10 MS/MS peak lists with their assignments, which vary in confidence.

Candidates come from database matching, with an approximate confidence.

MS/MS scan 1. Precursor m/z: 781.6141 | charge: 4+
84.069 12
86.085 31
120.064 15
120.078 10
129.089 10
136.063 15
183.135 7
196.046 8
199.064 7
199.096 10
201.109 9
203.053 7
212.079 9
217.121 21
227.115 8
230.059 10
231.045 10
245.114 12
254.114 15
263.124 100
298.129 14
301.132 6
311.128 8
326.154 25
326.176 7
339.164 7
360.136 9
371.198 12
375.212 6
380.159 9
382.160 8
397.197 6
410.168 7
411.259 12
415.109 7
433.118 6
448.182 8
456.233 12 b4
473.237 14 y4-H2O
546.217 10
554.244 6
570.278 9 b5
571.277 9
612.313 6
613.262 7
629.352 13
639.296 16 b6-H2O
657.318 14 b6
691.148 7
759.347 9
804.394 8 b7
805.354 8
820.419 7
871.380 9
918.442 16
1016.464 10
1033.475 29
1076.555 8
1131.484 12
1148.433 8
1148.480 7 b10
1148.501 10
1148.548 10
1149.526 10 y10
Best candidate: RNQGNSFNDDPFANDGKPIDISDDDLPF
Estimated confidence: about even

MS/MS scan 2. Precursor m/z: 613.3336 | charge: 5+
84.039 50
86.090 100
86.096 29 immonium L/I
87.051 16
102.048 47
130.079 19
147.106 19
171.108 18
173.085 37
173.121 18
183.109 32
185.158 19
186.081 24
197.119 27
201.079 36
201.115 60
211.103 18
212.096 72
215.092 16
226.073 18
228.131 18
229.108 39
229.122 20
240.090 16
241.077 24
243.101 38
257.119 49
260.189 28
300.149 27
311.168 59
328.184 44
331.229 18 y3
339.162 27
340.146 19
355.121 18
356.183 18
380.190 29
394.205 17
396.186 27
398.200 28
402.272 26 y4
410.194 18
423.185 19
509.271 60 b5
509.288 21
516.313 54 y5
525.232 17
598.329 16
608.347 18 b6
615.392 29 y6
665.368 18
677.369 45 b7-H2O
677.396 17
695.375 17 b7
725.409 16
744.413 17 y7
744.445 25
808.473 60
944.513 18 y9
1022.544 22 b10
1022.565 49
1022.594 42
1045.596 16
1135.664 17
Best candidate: VPTPNVSLVDLVAELNQEVTAEEVNAALK
Estimated confidence: highly likely
PTMs: none | Formula: C134H224N34O47 | Calculated mass: 3061.6183 Da | Precursor mass error: +4.3 ppm | Bonds covered: 10 of 28 | Protein's organism: Bacillus subtilis

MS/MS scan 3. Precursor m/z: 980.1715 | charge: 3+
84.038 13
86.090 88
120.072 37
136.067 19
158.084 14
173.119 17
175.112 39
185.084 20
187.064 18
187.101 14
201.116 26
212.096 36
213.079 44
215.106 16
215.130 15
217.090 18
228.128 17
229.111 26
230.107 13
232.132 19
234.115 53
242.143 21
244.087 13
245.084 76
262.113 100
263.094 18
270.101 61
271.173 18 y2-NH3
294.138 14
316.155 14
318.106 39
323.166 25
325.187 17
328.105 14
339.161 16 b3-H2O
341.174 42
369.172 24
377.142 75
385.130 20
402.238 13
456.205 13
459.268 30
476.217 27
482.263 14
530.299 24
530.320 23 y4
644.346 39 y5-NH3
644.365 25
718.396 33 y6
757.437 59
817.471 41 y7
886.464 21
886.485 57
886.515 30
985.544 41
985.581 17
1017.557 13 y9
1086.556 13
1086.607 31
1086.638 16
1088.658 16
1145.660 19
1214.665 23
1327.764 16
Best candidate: LQDQFNDDDLILAEYGATVVGMEILR
Estimated confidence: about even

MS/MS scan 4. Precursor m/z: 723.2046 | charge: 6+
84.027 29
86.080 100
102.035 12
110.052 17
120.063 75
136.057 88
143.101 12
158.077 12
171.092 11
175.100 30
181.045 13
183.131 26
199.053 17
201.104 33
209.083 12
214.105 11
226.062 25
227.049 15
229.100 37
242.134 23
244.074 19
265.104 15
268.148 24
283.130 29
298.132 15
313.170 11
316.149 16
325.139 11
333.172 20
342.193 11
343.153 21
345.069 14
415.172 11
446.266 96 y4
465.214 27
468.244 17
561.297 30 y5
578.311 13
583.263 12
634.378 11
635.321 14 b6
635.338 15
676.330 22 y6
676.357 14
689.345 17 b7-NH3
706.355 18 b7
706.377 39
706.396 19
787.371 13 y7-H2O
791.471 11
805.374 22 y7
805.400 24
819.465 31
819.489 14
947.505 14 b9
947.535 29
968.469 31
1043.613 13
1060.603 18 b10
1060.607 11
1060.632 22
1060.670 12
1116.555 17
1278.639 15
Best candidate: LQANAHAIQLPIGAEDNFEGIIDLVENVAYFYEDDLGTR
Estimated confidence: about even

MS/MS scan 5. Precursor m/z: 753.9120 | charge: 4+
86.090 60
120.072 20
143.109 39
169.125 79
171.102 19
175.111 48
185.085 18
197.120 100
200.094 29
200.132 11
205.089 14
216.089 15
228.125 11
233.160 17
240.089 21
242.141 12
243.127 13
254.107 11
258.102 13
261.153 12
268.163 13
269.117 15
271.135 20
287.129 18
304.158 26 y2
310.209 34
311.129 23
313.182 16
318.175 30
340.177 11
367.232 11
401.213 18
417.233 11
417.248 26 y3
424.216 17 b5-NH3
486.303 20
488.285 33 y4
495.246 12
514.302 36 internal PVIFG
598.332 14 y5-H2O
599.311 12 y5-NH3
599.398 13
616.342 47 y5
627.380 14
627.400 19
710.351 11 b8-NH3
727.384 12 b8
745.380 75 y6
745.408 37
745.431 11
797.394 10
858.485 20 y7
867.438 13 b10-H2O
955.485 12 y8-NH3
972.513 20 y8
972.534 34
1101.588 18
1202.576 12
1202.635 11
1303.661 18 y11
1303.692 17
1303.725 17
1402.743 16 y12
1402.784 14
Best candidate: GIAQAANTTGVPVIFGIVTTENIEQAIER
Estimated confidence: highly likely
PTMs: none | Formula: C132H218N36O44 | Calculated mass: 3011.5928 Da | Precursor mass error: +8.7 ppm | Bonds covered: 10 of 28 | Protein's organism: Bacillus subtilis

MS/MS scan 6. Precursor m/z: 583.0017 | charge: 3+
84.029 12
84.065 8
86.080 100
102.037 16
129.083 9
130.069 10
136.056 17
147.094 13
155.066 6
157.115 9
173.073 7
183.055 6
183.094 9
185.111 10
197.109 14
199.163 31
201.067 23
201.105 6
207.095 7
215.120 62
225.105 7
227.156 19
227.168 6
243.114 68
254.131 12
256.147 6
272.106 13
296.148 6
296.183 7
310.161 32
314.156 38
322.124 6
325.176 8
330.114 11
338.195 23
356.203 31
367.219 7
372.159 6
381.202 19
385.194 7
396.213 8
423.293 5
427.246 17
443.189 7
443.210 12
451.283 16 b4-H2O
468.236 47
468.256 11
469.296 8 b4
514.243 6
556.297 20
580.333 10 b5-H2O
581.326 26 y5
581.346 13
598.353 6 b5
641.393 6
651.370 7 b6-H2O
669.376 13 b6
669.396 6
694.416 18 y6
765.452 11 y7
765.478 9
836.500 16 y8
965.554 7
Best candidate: EIIIEAIEAALISAYK
Estimated confidence: highly likely
PTMs: none | Formula: C81H135N17O25 | Calculated mass: 1745.9815 Da | Precursor mass error: +1.0 ppm | Bonds covered: 7 of 15 | Protein's organism: Bacillus subtilis

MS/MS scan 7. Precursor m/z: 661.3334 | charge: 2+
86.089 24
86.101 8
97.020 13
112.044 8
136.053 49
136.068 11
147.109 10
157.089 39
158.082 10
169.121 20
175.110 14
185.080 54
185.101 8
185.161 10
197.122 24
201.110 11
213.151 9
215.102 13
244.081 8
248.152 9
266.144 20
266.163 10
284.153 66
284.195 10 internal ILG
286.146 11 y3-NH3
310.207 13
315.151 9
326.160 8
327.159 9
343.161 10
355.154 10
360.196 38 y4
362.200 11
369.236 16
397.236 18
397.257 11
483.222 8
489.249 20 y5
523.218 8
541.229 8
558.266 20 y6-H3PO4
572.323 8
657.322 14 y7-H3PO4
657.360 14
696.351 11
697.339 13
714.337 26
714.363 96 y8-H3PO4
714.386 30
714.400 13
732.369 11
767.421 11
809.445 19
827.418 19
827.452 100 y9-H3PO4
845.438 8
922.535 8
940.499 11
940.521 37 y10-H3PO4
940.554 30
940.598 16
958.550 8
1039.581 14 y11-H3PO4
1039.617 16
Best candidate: SPVILGVS[Phospho]EGAGR
Estimated confidence: almost certain
PTMs: phosphorylation on S8 | Formula: C53H93N16O21P | Calculated mass: 1320.6439 Da | Precursor mass error: +6.3 ppm | Bonds covered: 2 of 12 | Protein's organism: Bacillus subtilis

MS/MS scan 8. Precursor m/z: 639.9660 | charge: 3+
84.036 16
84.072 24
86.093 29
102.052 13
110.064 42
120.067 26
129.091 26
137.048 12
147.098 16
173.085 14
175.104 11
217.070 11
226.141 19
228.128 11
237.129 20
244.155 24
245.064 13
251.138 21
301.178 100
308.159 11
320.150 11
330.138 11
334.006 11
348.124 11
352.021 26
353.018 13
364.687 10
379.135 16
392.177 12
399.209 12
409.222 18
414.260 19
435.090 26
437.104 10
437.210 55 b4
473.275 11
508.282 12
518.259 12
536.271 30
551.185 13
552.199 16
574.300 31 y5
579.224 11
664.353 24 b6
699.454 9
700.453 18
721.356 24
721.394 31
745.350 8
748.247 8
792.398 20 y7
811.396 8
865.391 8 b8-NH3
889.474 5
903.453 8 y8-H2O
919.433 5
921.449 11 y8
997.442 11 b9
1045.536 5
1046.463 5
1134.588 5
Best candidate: DALHVQM[Oxidation]ADEAFC[Carbamidomethyl]IGPK
Estimated confidence: highly likely
PTMs: oxidation on M7 and carbamidomethylation on C13 | Formula: C82H128N22O27S2 | Calculated mass: 1916.8761 Da | Precursor mass error: +0.1 ppm | Bonds covered: 5 of 16 | Protein's organism: Bacillus subtilis

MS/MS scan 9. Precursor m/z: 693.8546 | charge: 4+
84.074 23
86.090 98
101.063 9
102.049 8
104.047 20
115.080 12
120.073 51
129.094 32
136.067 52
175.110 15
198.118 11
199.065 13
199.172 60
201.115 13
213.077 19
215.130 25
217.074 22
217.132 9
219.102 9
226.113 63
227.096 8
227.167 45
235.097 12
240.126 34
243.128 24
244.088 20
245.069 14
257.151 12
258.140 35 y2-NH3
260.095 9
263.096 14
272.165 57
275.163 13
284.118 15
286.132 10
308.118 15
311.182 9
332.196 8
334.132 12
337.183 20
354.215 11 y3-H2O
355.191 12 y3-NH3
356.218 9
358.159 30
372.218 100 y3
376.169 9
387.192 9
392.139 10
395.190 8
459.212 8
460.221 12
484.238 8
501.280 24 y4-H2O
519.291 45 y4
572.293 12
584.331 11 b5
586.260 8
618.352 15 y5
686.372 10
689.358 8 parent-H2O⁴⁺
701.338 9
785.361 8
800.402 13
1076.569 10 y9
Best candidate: ILLEDFASGYMQAEKEESLVFPQK
Estimated confidence: about even

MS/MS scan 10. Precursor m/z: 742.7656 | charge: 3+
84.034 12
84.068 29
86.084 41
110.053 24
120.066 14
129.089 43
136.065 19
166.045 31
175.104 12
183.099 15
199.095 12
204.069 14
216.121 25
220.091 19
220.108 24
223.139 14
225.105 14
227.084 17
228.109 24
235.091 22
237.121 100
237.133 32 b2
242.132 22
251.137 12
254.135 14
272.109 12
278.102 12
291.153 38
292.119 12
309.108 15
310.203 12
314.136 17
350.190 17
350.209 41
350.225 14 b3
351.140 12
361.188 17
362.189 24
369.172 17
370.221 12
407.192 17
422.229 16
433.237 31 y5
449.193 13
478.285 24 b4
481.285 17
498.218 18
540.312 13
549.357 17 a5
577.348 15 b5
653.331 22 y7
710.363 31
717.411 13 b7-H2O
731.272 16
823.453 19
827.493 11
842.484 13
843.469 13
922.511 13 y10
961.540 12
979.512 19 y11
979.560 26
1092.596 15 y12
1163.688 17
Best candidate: VHIQVGTLSKAIGVLGGYAAGSK
Estimated confidence: highly likely
PTMs: none | Formula: C100H168N28O29 | Calculated mass: 2225.2532 Da | Precursor mass error: +9.8 ppm | Bonds covered: 9 of 22 | Protein's organism: Bacillus subtilis

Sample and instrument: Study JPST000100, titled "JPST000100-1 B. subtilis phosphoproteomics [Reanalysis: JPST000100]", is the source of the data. Taxon: Bacillus subtilis. Proteins were digested with trypsin. MS/MS acquired on TripleTOF 5600.